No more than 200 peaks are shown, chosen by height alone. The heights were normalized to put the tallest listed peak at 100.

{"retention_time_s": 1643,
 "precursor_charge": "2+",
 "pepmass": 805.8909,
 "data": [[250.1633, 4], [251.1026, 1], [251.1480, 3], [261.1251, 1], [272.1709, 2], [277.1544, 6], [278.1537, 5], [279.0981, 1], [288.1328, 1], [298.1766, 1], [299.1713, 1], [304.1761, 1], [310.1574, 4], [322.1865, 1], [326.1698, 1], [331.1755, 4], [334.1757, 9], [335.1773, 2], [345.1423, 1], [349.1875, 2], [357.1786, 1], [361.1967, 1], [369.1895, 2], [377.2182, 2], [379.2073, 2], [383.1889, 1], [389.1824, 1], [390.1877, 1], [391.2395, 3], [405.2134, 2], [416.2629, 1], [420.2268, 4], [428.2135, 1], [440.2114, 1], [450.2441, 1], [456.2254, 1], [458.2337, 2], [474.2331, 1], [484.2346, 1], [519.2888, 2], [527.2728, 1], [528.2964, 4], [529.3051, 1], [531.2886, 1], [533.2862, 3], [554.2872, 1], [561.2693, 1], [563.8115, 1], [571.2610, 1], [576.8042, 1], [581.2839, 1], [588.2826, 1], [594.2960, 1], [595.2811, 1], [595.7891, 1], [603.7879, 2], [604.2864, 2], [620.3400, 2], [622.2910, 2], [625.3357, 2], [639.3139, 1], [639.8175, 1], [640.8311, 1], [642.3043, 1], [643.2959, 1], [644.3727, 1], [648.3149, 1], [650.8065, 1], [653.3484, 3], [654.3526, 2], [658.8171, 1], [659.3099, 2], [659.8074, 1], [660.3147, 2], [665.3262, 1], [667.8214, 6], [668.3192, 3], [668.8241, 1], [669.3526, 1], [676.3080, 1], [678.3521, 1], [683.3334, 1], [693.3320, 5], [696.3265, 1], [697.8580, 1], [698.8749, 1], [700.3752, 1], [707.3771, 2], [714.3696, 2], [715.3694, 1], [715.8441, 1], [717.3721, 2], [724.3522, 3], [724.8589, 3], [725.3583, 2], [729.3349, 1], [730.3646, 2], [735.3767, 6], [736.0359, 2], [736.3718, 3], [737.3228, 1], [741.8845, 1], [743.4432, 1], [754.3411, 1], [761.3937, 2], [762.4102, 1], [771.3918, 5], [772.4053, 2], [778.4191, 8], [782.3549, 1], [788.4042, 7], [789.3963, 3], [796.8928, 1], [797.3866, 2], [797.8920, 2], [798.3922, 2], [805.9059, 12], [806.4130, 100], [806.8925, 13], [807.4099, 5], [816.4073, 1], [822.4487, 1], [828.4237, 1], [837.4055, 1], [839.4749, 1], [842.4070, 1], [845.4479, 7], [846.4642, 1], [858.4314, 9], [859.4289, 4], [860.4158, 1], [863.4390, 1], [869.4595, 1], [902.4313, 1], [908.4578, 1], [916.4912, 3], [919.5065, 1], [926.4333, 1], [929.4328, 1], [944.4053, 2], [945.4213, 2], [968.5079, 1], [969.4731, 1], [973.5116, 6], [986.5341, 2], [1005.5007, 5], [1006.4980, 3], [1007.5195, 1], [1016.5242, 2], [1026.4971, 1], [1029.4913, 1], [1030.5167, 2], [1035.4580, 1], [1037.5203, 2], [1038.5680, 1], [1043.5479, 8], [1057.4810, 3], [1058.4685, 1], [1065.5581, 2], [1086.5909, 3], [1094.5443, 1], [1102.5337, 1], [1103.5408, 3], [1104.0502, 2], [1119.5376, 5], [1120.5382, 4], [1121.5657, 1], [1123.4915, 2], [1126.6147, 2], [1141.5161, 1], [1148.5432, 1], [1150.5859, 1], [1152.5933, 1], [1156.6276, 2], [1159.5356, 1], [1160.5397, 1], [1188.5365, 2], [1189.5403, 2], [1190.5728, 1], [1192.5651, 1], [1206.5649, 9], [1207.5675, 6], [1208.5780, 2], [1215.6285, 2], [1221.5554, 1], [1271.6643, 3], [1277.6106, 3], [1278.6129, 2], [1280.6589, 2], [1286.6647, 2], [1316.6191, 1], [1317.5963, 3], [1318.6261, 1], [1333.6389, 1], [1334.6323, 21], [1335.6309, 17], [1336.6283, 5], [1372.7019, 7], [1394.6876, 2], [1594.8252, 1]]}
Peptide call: YIGASNFSGWHLMK
Assignment confidence: 99%
Mods: none
Molecular formula: C75H107N19O19S
Error: -2.4 ppm
Share of listed intensity explained: 32%
Bonds covered: 12 of 13
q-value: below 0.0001
Order taken from the database: M13-K14
Fragment annotation:
mz,ion
261.1251,y2-NH3+
277.1544,b2+
278.1537,y2+
334.1757,b3+
335.1773,b3+ isotope
377.2182,a4+
391.2395,y3+
405.2134,b4+
474.2331,b5-H2O+
528.2964,y4+
588.2826,b6-H2O+
595.2811,y10-NH3++
603.7879,y10++
604.2864,y10++ isotope
639.3139,y11++
639.8175,y11++ isotope
658.8171,b12-NH3++
659.3099,y12-NH3++
659.8074,y12-NH3++ isotope
667.8214,y12++
668.3192,y12++ isotope
668.8241,y12++ 2nd isotope
714.3696,y5+
715.3694,y5+ isotope
715.8441,y13-NH3++
724.3522,y13++
724.8589,y13++ isotope
725.3583,y13++ 2nd isotope
771.3918,y6+
796.8928,prec-H2O++
797.3866,prec-NH3++
797.8920,prec-NH3++ isotope
798.3922,prec-NH3++ 2nd isotope
858.4314,y7+
859.4289,y7+ isotope
1005.5007,y8+
1006.4980,y8+ isotope
1102.5337,y9-NH3+
1119.5376,y9+
1120.5382,y9+ isotope
1189.5403,y10-NH3+
1206.5649,y10+
1207.5675,y10+ isotope
1208.5780,y10+ 2nd isotope
1277.6106,y11+
1278.6129,y11+ isotope
1316.6191,b12-NH3+
1317.5963,y12-NH3+
1333.6389,b12+
1334.6323,y12+
1335.6309,y12+ isotope
1336.6283,y12+ 2nd isotope

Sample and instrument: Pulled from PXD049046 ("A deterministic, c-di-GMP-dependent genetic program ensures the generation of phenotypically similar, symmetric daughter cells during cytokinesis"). Source species: Myxococcus xanthus. Sample conditions: material: cells; treatment: biotin 100 µM and cephalexin 35 µg/ml; time: 4 h; medium: 1% CTT liquid medium; extract: streptavidin enrichment of biotinylated proteins, on-bead tryptic digest. Digestion enzyme: trypsin. Tandem mass spectra were obtained on Orbitrap Exploris 480 by means of HCD fragmentation.